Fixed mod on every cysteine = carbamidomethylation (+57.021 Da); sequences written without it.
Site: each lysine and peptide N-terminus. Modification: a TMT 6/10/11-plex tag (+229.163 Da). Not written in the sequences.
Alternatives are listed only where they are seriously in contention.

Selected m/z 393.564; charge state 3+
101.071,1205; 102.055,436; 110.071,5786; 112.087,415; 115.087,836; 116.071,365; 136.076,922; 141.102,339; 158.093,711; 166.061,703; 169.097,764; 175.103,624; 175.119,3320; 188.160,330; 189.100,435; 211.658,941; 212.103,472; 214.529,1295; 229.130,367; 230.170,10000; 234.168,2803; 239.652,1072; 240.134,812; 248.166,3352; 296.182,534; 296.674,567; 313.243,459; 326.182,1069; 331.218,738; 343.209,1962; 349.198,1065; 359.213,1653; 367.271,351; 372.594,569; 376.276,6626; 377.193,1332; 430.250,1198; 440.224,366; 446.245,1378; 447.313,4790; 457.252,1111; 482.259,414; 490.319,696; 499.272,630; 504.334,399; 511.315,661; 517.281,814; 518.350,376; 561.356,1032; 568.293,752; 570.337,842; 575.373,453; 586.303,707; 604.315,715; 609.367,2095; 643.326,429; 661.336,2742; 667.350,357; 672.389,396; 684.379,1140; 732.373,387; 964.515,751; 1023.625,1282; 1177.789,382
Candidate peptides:
#1 EASSGAAK: confident
Modified residues: only the fixed ones
Molecular formula: C44[13C]8H89N11[15N]2O17
Explained intensity: 40%
Cleavages seen: 7 of 7
Source protein: Collagen alpha-1(VI) chain (COL6A1, P12109)
Protein's organism: Homo sapiens
Precursor neutral mass: 1177.670 Da
Residues the ladder does not order: none
Ions assigned: {"376.276": "y1", "447.313": "y2", "518.350": "y3", "575.373": "y4", "359.213": "b1", "430.250": "b2", "517.281": "b3", "604.315": "b4", "661.336": "b5", "732.373": "b6", "499.272": "b3-H2O", "586.303": "b4-H2O", "643.326": "b5-H2O", "331.218": "a1", "102.055": "immonium E", "230.170": "intact tag"}

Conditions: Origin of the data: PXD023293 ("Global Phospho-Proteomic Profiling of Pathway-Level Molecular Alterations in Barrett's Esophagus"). Sampled organism(s): Homo sapiens. Experimental condition: material: esophageal biopsy; multiplexed: Barrett's esophagus, paired adjacent normal and non-Barrett's control biopsies. The proteins underwent trypsin digestion. Data acquired on Q Exactive HF-X. Fragment m/z values are singly charged equivalents where a charge could be assigned, and as recorded otherwise.